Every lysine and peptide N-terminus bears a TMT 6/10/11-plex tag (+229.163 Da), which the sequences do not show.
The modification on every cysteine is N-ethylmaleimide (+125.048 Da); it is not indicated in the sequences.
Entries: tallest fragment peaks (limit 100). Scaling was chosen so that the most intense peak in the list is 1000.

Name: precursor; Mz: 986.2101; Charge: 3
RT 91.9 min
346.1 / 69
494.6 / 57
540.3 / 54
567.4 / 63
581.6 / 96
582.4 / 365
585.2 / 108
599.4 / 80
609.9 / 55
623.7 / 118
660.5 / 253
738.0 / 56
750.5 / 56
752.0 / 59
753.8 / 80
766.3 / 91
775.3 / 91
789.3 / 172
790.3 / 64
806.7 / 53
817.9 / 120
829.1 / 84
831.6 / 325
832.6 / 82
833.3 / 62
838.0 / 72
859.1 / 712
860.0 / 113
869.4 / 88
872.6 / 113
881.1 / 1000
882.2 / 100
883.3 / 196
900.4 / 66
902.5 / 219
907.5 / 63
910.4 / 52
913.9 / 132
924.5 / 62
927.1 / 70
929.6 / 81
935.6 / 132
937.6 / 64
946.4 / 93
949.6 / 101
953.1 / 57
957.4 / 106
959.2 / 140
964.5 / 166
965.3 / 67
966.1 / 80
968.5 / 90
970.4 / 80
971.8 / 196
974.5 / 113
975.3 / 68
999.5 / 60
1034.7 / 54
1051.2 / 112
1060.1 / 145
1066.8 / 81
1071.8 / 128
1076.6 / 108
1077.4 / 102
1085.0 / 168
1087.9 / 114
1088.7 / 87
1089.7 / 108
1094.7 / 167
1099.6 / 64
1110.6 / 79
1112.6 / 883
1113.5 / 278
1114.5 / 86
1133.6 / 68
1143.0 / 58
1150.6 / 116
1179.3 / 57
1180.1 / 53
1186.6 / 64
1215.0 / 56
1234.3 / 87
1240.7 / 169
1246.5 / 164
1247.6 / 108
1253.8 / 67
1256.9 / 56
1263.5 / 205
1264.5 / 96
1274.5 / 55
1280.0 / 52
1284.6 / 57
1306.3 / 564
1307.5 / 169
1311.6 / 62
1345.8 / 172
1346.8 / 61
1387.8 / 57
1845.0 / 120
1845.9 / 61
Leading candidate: AAPLPGPTAAGIVGENAQPILESNIGNR
Assignment confidence: 99%
Elemental formula: C126[13C]4H215N36[15N]O41 | Monoisotopic mass: 2955.5981 Da | Backbone bonds with an ion: 13 of 27 | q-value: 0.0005 | Protein match: G patch domain-containing protein 2 (Gpatch2, Q7TQC7) | Location: 445-472 | Species: Mus musculus | Observed mass: 2955.608 Da | Stretches of unproven order: A1-L4, P5-A10, I12-V13, G14-E15, S23-I25, G26-R28
Fragment matches: 346.1 -> y3 | 582.4 -> b4 | 660.5 -> y6 | 766.3 -> b15^2+ | 789.3 -> y7 | 790.3 -> y7 isotope | 806.7 -> y15^2+ | 859.1 -> b17^2+ | 902.5 -> y8 | 971.8 -> b19^2+ | 1076.6 -> b10 | 1085.0 -> b21^2+ | 1112.6 -> y10 | 1113.5 -> y10 isotope | 1133.6 -> b11 | 1240.7 -> y11 | 1306.3 -> b25^2+ | 1311.6 -> y12 | 1345.8 -> b13 | 1346.8 -> b13 isotope | 1845.0 -> b18 | 1845.9 -> b18 isotope

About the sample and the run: Sample species: Mus musculus. Proteolysis: trypsin. Mass spectrometer LTQ Orbitrap Velos, fragmentation CID. MS2 resolution: low (0.5 m/z tolerance).